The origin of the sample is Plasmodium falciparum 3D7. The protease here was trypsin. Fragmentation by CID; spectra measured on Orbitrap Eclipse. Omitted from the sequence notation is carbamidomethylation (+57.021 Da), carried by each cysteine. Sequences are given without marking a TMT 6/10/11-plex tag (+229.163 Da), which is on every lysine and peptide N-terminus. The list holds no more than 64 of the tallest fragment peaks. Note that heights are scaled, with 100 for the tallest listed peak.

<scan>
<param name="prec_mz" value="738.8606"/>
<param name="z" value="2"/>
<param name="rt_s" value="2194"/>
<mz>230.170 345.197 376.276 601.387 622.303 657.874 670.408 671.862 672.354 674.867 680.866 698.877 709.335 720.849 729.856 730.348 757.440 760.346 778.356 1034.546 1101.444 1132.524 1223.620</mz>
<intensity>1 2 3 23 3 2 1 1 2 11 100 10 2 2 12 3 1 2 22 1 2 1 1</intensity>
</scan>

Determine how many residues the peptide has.
Length: 8 residues.

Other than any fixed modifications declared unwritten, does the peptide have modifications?
Yes; phosphorylation on S5.

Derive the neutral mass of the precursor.
Neutral mass = 2 × (m/z − 1.00728) = 1475.707 Da.

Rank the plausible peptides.
DNYSS(ph)PQK, probability 99%

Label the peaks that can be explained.
y1 376.28
y3 601.39
y7 1132.52
b1 345.20
b3 622.30
b4 709.34
b7 1101.44
y4-98 670.41
y5-98 757.44
y7-98 1034.55
b5-98 778.36
precursor-18(2+) 729.86
precursor-17(2+) 730.35
cleaved tag 230.17

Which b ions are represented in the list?
b1, b3, b4 and b7.